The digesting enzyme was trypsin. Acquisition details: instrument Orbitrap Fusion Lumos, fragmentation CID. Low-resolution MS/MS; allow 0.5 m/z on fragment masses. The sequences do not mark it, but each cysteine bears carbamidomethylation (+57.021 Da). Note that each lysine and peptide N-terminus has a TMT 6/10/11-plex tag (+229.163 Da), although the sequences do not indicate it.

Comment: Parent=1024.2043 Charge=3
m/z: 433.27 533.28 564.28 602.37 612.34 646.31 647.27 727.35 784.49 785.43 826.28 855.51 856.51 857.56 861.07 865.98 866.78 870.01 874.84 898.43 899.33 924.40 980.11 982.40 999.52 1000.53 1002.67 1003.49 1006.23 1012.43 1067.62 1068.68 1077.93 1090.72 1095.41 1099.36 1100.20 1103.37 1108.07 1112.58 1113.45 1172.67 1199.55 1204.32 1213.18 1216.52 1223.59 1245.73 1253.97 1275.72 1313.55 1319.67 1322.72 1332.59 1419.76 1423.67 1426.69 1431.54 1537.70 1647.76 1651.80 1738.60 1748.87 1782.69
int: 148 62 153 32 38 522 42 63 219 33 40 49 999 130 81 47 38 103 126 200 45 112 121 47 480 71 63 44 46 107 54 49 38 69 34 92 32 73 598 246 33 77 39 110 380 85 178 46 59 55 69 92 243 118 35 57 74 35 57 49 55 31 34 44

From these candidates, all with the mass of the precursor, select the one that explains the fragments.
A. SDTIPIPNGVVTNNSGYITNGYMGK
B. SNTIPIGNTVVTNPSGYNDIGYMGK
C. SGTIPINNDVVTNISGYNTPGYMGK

Answer: A

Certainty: confident
Labelled peaks:
* 856.51 = b6
* 1108.07 = y19(2+)
* 646.31 = b4
* 999.52 = y7
* 1213.18 = y21(2+)
* 1112.58 = y8
* 1322.72 = b11
* 784.49 = y5
* 898.43 = y6
* 1223.59 = b10
* 564.28 = y3
* 433.27 = y2
* 857.56 = b6 iso1
* 874.84 = y14(2+)
* 980.11 = b17(2+)
* 1332.59 = y10
* 924.40 = y15(2+)
* 1204.32 = y21-18(2+)
* 870.01 = b15(2+)
* 1099.36 = y19-18(2+) or y19-17(2+)
* 1319.67 = b23(2+)
* 861.07 = b15-18(2+)
* 1172.67 = b21(2+)
* 1000.53 = y7 iso1
* 1002.67 = y17(2+)
* 727.35 = y4
* 533.28 = b3
* 1423.67 = b12
* 1537.70 = b13
* 1651.80 = b14
* 1275.72 = y9
* 1067.62 = b8
* 1647.76 = y13
* 982.40 = y7-17
* 865.98 = y14-18(2+)
* 899.33 = y6 iso1
* 647.27 = b4 iso1
* 1419.76 = y11
* 1748.87 = y14
* 785.43 = y5 iso1
* 1113.45 = y8 iso1